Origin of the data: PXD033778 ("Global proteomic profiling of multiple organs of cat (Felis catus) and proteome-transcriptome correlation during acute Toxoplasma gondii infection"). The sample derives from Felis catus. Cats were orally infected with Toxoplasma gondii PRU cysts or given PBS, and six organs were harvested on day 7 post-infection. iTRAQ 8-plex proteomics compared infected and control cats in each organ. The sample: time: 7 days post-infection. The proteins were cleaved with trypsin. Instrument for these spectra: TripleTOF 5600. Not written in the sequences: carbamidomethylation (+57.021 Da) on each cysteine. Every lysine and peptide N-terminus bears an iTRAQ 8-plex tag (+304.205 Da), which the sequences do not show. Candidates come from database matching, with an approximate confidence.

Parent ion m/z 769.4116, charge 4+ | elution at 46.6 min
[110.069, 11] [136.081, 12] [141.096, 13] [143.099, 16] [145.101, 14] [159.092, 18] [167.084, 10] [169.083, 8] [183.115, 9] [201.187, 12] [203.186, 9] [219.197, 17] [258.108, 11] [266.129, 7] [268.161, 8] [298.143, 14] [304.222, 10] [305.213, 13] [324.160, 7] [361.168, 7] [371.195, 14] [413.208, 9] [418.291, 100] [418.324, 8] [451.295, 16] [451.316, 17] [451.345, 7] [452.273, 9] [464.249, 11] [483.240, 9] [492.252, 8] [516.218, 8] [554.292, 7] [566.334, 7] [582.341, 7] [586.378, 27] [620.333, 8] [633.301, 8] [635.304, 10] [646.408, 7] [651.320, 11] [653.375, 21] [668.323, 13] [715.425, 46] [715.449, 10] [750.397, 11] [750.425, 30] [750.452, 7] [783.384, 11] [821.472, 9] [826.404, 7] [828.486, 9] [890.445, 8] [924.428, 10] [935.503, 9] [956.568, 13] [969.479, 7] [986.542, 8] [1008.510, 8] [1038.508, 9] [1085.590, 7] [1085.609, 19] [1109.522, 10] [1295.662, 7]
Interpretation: LPAELQELPGLSHQYWSAPSDK - 90%
Modified residues: only the fixed ones
Calculated monoisotopic mass: 3073.6334 Da
Mass error: -5.2 ppm
Share of listed intensity explained: 44%
Backbone bonds with an ion: 10 of 21
Protein's organism: Felis catus
Neutral mass: 3073.617 Da
Peak assignments:
  418.29 b1+
  715.43 b4+
  750.43 y4+
  586.38 b3+
  653.38 y3+
  1085.61 b7+
  159.09 immonium W
  451.32 y1+
  956.57 b6+
  668.32 internal PAELQE
  305.21 intact tag
  110.07 immonium H
  821.47 y5+
  890.45 y13++
  516.22 internal SHQY
  492.25 internal PGLSH